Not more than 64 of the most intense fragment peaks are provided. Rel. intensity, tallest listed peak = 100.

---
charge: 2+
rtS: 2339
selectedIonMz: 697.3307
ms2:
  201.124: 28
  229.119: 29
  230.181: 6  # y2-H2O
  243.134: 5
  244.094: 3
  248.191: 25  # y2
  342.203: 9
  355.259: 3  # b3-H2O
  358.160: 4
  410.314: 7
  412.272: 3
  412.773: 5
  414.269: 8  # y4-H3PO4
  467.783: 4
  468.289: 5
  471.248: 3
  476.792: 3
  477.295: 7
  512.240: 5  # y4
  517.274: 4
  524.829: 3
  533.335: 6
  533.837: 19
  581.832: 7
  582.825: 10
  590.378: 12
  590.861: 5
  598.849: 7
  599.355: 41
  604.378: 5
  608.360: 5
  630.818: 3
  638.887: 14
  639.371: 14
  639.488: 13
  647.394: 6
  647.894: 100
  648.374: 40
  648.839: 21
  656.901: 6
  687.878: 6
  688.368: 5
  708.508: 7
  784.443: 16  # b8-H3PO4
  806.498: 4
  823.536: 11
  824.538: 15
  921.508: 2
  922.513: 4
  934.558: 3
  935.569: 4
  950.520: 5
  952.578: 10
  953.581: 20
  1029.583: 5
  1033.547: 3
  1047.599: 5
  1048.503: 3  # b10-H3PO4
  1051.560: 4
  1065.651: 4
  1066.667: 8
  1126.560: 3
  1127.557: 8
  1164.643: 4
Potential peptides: {"R(+6.02)LPSSPAS(+79.97)PS(+79.97)PK(+4.03)": "long shot", "R(+6.02)LPSS(+79.97)PASPS(+79.97)PK(+4.03)": "long shot"}
These differ only in where the modification sits.
Neutral mass: 1392.647 Da

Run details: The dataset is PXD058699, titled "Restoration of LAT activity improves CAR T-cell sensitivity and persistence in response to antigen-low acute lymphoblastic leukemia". Organism: Homo sapiens. The study asks why CD22BBz CAR T-cells respond poorly to antigen-low leukemia, using SILAC phosphoproteomics. CD22BBz CAR Jurkat cells were co-incubated for 15 minutes with NALM6 cells expressing wild-type or low CD22. Heavy and light CAR-Jurkat cells were mixed per replicate, with label-flip in two of four replicates. Conditions of this sample: strain: Jurkat (CD22BBz CAR clone) co-incubated with NALM6; material: cells; time: 15 min co-incubation; extract: phosphopeptides (TiO2 and Fe-NTA enrichment); fraction: high pH fraction 11. Protein cleavage by trypsin. How were the spectra acquired? On Q Exactive HF-X, using HCD.